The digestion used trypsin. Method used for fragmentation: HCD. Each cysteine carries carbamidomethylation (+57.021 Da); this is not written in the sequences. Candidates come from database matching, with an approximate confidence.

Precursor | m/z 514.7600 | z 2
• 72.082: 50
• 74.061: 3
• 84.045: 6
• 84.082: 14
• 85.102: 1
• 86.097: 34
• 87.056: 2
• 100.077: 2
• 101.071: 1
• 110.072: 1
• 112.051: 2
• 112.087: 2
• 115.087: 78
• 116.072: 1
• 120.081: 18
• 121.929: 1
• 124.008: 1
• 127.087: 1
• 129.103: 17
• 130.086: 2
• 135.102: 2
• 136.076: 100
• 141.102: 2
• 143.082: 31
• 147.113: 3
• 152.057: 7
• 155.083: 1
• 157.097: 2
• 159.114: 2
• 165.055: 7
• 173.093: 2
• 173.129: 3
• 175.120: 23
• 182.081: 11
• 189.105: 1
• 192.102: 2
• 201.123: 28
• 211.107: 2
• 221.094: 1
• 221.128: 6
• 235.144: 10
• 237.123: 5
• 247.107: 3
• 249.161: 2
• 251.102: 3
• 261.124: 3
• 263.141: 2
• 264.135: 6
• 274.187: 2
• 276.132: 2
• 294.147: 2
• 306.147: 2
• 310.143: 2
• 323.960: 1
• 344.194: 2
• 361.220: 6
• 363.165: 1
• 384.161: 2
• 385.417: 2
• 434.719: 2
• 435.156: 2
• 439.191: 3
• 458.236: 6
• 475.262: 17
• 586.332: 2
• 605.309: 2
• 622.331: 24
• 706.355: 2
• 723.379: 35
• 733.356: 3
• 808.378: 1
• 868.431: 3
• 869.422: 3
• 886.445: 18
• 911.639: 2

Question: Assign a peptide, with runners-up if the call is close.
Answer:
1) [Carbamyl]-VYTFNSVR | 99%

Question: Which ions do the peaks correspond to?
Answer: 175.120 y1+, 274.187 y2+, 361.220 y3+, 475.262 y4+, 622.331 y5+, 723.379 y6+, 886.445 y7+, 143.082 b1+, 306.147 b2+, 344.194 y3-NH3+, 458.236 y4-NH3+, 605.309 y5-NH3+, 706.355 y6-NH3+, 868.431 y7-H2O+, 869.422 y7-NH3+, 434.719 y7-H2O++, 115.087 a1+, 363.165 int(TFN), 72.082 imm(V), 74.061 imm(T), 87.056 imm(N), 112.087 imm(R-NH3), 120.081 imm(F), 136.076 imm(Y)

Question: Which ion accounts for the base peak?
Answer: The ion imm(Y) gives the peak at m/z 136.076; it corresponds to the immonium ion of tyrosine.

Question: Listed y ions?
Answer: y1, y2, y3, y4, y5, y6 and y7.